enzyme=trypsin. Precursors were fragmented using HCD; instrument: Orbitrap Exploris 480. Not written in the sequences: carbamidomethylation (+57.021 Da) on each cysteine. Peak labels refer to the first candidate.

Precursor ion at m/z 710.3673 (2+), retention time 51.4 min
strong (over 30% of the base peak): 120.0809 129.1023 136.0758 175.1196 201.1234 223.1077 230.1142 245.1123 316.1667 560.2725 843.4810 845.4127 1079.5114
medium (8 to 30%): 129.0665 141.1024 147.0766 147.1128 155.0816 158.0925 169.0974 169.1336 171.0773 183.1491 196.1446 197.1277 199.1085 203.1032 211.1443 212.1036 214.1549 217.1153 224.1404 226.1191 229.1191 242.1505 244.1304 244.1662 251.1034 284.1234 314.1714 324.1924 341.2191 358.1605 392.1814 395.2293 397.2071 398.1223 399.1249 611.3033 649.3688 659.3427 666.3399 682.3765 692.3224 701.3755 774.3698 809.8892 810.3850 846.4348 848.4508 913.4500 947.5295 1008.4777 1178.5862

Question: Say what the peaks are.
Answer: 175.1196 is y1, 659.3427 is y5, 774.3698 is y6, 845.4127 is y7, 1008.4777 is y8, 1079.5114 is y9, 1178.5862 is y10, 242.1505 is b2, 341.2191 is b3, 158.0925 is y1-NH3, 224.1404 is b2-H2O, 324.1924 is b3-NH3, 395.2293 is b4-NH3, 214.1549 is a2, 136.0758 is imm. Y

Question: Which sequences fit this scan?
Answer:
#1 QLVAYADENQLR	99%

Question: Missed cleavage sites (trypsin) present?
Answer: It has none.

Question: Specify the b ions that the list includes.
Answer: b2 and b3.